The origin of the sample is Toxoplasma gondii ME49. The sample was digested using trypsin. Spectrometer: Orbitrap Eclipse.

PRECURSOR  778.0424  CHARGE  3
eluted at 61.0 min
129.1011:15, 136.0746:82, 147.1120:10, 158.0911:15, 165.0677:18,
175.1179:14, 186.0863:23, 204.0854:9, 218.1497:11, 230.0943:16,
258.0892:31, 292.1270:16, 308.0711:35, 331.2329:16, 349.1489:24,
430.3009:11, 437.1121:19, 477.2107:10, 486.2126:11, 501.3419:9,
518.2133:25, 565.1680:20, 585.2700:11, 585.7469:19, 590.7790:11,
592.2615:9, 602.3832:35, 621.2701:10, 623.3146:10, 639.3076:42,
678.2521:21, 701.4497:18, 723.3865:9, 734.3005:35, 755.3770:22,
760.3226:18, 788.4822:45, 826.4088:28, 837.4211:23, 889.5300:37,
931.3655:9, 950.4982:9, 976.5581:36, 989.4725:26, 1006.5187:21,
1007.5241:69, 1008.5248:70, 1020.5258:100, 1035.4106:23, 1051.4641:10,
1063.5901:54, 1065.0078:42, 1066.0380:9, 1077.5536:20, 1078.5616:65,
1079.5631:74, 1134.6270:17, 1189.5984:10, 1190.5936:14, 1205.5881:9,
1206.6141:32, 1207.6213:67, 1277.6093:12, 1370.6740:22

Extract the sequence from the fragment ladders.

Given a precursor m/z of 778.0424 and a charge of 3+, the neutral mass equals 2331.105 Da.

We read the y series from the C-terminus, starting from water plus a proton (19.018):
y1 147.1120: +128.0942 = K
y2 218.1497: +71.0377 = A
y3 331.2329: +113.0832 = L/I
y4 430.3009: +99.0680 = V
y5 501.3419: +71.0410 = A
y6 602.3832: +101.0413 = T
y7 701.4497: +99.0665 = V
y8 788.4822: +87.0325 = S
y9 889.5300: +101.0478 = T
y10 976.5581: +87.0281 = S
y11 1063.5901: +87.0320 = S
y12 1134.6270: +71.0369 = A
Final y -> MH+: 1197.49 = an open gap

b ladder, read from the N-terminal end, beginning with a proton (1.007):
b2 308.0711: +307.0638 = maybe C(+57.02) + M(+15.99); order not shown
b3 437.1121: +129.0410 = E
b4 565.1680: +128.0559 = Q
b5 678.2521: +113.0841 = L/I
b? 1035.4106: +357.1585 = an open gap

From b 1035.4106, y 1134.6270 and the neutral mass: 163.08 = Y

Combined: [gap 307.0638]EQL[gap 357.1585]YASSTSVTAVLAK. These steps give only the mass of each gap. Each L may be isoleucine.

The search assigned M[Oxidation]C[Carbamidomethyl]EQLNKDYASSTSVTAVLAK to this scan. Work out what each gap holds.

- M[Oxidation]C[Carbamidomethyl]: calculated 307.066, observed 307.0638
- NKD: calculated 357.165, observed 357.1585
Total: 2331.109 Da calculated, 2331.105 Da from the precursor.

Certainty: 99%
Fragment assignments: [(129.1011, "y1-18"), (136.0746, "Y immonium"), (147.1120, "y1"), (218.1497, "y2"), (308.0711, "b2"), (331.2329, "y3"), (430.3009, "y4"), (437.1121, "b3"), (501.3419, "y5"), (518.2133, "b8^2"), (565.1680, "b4"), (602.3832, "y6"), (678.2521, "b5"), (701.4497, "y7"), (788.4822, "y8"), (889.5300, "y9"), (976.5581, "y10"), (1035.4106, "b8"), (1063.5901, "y11"), (1134.6270, "y12")]